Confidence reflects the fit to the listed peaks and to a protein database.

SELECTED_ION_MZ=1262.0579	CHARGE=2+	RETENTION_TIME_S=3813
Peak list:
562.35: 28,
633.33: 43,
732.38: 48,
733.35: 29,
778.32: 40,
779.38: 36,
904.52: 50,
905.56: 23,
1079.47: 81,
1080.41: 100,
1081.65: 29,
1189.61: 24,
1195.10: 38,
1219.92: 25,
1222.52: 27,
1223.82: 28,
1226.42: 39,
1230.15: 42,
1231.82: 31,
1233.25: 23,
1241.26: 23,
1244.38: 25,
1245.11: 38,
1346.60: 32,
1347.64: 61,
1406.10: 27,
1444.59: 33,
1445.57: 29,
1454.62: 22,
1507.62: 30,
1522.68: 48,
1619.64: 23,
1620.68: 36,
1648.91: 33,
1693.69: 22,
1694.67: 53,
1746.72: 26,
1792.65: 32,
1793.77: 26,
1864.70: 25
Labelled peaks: 778.32 = y6; 1079.47 = y9; 1619.64 = y13; 562.35 = b3; 633.33 = b4; 732.38 = b5; 904.52 = b7; 1444.59 = b11; 1693.69 = y15-H3PO4; 1792.65 = y16-H3PO4; 1346.60 = b11-H3PO4; 1746.72 = b15-H3PO4; 733.35 = b5 iso1; 905.56 = b7 iso1; 1445.57 = b11 iso1; 1793.77 = y16-H3PO4 iso1
Leading candidate: [+304.2071]-GTVAVGDS[+79.9663]EEDGEDVFEVER, highly likely, 90%
PTMs: a TMTpro tag on the N-terminus and phosphorylation on S8
Chemical formula: C96[13C]7H161N24[15N]2O45P
Theoretical neutral mass: 2522.1022 Da
Explained intensity: 40%
Cleavages seen: 6 of 19
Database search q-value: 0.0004
Species: Mus musculus
Measured neutral mass: 2522.101 Da
Order taken from the database: G1-V3, G6-D7, S8-D11, G12-D14, V15-R20

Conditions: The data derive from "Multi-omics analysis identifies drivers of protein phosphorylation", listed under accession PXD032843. The specimen is from Mus musculus. Sample conditions: strain: Collaborative Cross strains (mixed in multiplex); material: kidney; treatment: fasted 6 hours; extract: Fe-NTA phosphopeptide enrichment; multiplexed samples: male and female mice of 58 Collaborative Cross strains plus pooled reference. The protease here was trypsin. Peptides were fragmented with CID. Low-resolution MS/MS; allow 0.5 m/z on fragment masses.